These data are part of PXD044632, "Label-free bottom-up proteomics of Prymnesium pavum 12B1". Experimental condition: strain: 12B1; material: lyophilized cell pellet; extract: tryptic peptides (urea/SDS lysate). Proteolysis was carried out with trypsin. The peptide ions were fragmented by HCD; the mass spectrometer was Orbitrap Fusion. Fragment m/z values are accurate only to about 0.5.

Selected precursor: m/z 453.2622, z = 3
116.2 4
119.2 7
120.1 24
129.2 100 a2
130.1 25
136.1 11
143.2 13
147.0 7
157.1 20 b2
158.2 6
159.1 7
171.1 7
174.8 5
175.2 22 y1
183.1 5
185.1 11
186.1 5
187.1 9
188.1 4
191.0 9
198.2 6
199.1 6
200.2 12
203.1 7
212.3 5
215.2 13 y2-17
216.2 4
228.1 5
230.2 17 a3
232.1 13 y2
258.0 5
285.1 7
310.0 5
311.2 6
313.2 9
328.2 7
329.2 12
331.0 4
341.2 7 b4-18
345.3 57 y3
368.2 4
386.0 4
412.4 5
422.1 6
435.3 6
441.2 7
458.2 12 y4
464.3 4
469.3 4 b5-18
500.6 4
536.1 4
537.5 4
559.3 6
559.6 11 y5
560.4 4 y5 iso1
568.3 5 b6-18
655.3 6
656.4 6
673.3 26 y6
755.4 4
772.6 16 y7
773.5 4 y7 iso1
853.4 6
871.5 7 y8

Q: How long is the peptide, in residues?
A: 13 residues.

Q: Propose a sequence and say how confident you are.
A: GVTTQVVNTILGR, probability 0.99